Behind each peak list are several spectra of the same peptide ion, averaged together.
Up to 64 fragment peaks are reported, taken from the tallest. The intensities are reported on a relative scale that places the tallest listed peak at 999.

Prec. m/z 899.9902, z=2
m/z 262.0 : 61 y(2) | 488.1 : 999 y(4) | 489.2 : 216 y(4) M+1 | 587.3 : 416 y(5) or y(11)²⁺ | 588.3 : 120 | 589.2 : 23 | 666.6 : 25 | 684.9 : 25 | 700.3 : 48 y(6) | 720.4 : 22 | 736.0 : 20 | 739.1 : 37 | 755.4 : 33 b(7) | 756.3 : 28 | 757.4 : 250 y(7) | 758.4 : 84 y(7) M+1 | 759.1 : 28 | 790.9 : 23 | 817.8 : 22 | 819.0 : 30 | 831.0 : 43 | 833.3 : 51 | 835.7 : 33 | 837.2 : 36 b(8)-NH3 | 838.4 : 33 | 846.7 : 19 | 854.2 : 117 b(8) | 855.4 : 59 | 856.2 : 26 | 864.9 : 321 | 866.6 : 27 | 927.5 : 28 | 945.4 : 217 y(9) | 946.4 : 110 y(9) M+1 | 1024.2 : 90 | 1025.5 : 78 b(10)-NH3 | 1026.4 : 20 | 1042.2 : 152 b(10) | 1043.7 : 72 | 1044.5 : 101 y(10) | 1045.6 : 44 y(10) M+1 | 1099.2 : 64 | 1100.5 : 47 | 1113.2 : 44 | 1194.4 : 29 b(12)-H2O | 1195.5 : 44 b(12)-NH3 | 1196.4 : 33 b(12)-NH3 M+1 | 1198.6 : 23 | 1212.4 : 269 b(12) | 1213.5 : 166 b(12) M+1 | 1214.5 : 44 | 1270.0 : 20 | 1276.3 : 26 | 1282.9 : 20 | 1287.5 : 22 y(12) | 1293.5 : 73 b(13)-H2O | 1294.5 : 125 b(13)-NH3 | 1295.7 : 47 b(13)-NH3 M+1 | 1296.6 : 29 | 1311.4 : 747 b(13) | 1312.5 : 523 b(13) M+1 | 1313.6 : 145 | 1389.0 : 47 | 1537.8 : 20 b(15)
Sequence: VVLVTNEVGMGIVPESR
Estimated confidence: 0.99
Intensity explained: 74%; Bonds covered: 8 of 16; Protein: Bifunctional adenosylcobalamin biosynthesis protein CobU (cobU, P0AE76); Protein's organism: Escherichia coli

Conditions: The sample under study is from Escherichia coli. Frag. method: CID. Fragment tolerance: 0.5 m/z.